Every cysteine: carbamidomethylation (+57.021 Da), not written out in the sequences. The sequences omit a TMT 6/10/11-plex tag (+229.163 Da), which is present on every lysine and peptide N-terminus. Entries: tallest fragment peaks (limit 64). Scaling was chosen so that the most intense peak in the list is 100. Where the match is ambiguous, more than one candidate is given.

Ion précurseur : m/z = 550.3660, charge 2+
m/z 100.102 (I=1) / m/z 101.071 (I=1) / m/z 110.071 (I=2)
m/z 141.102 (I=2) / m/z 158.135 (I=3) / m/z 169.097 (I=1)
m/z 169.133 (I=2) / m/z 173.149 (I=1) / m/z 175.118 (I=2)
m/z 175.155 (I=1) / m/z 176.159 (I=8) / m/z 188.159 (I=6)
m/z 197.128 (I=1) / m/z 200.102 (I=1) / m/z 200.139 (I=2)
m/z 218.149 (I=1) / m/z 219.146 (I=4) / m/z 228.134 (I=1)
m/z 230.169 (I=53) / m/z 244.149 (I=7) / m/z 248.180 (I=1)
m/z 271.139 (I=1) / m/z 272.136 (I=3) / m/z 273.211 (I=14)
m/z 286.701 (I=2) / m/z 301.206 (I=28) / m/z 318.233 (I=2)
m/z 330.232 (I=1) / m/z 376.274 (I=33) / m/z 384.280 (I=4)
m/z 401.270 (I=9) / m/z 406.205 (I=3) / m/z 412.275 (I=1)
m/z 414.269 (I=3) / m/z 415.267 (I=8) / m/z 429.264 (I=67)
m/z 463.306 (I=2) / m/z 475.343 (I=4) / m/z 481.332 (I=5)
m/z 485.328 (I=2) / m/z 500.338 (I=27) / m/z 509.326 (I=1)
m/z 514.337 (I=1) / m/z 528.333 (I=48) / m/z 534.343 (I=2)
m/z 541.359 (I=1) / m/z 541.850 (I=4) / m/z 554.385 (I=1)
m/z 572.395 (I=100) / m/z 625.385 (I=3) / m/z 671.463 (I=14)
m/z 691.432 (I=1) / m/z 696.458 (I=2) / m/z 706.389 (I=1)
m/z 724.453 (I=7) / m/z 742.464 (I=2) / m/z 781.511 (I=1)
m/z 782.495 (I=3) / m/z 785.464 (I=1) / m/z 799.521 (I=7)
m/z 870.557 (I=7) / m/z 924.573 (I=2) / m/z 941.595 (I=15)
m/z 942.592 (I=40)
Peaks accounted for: 376.274 (y1+ +K), 475.343 (y2+ +V), 572.395 (y3+ +P), 671.463 (y4+ +V), 799.521 (y6+ +GA), 301.206 (b1+ +A), 429.264 (b3+ +GA), 528.333 (b4+ +V), 625.385 (b5+ +P), 724.453 (b6+ +V), 554.385 (y3-H2O+), 782.495 (y6-NH3+), 273.211 (a1+), 330.232 (a2+), 401.270 (a3+), 500.338 (a4+), 696.458 (a6+), 541.359 (precursor-H2O++), 541.850 (precursor-NH3++), 169.133 (int(VP-CO)), 197.128 (int(VP)), 228.134 (int(GAV)), 230.169 (cleaved tag)
Putative peptide: AGAVPVK, 60%
Neutral mass: 1098.717 Da

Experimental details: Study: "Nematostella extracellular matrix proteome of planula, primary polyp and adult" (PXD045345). Sample from Nematostella vectensis. The sample: material: decellularized mesoglea (extracellular matrix). The proteins were cleaved with trypsin. Spectra were acquired on Q Exactive.